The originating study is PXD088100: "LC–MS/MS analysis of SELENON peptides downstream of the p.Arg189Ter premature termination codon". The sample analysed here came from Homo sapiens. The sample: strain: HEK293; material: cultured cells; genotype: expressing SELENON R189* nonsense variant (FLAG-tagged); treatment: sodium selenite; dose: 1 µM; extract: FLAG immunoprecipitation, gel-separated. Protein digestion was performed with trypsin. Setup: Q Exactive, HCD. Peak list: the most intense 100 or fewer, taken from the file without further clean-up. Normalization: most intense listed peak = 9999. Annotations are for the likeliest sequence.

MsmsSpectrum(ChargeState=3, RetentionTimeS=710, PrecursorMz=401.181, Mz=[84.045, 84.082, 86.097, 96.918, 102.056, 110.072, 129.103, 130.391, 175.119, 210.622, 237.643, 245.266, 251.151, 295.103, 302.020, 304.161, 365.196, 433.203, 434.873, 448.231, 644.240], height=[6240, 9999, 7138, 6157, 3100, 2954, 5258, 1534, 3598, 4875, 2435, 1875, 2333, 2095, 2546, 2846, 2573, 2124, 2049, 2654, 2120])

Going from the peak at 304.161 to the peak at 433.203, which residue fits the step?
The observed gap, 129.042, agrees with the residue mass of glutamate (E), 129.043.

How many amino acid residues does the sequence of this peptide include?
The peptide is 10 residues long.

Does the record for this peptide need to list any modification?
Yes. To report: oxidation on M5.

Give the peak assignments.
- E-H2O immonium, 84.045
- L/I immonium, 86.097
- E immonium, 102.056
- H immonium, 110.072
- y1, 175.119
- b2, 251.151
- y2, 304.161
- b4, 365.196
- y3, 433.203
- b5-CH4SO, 448.231

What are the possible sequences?
LHGGM[Oxidation]EQEER (99%)

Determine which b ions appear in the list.
b2 and b4.